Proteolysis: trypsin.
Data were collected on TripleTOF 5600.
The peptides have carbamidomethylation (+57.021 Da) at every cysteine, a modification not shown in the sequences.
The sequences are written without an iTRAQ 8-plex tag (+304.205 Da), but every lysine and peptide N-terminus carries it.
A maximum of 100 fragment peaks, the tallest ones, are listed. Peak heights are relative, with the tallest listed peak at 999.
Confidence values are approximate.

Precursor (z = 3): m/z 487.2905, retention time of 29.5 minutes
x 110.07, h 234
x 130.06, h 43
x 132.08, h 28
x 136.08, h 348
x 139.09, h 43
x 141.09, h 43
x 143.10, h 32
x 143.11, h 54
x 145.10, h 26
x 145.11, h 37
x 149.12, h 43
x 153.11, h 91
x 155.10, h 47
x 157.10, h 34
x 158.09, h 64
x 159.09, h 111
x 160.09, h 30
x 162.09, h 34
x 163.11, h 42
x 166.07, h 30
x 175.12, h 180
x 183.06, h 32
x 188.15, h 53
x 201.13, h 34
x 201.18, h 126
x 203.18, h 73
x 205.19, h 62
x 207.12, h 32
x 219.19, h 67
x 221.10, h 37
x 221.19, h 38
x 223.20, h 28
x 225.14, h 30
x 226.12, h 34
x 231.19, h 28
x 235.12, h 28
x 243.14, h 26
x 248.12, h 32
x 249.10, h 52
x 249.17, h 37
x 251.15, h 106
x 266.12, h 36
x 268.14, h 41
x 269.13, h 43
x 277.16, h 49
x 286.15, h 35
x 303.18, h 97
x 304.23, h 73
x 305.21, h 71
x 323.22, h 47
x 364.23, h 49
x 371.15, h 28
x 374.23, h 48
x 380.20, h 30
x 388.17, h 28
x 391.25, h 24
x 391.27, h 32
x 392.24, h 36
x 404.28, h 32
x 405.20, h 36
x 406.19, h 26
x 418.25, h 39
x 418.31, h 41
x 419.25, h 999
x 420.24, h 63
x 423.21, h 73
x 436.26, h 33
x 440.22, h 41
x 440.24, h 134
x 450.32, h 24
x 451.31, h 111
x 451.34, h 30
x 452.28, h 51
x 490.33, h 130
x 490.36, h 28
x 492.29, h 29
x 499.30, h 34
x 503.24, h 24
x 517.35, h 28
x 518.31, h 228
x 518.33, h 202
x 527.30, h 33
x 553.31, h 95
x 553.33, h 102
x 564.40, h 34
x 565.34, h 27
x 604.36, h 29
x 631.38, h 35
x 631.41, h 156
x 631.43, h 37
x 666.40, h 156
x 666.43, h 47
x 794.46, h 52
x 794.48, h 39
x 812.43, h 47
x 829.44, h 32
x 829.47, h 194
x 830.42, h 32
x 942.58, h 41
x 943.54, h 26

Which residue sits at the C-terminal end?
Arginine, R.

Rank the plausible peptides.
NVLYLLHQR (0.99)

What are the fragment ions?
immonium H at 110.07 | immonium Y at 136.08 | y(1)-NH3 at 158.09 | y(1) at 175.12 | internal LH at 251.15 | internal HQ at 266.12 | internal LY at 277.16 | y(2)-NH3 at 286.15 | y(2) at 303.18 | intact tag at 305.21 | internal LLH at 364.23 | b(1) at 419.25 | y(3)-NH3 at 423.21 | y(3) at 440.24 | a(2) at 490.33 | internal LLHQ at 492.29 | b(2) at 518.33 | internal YLLH at 527.30 | y(4) at 553.33 | b(3) at 631.41 | y(5) at 666.40 | b(4) at 794.46 | y(6)-NH3 at 812.43 | y(6) at 829.47

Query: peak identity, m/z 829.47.
The ion observed at m/z 829.47 is y(6). It represents the last 6 residues (YLLHQR), charge 1+.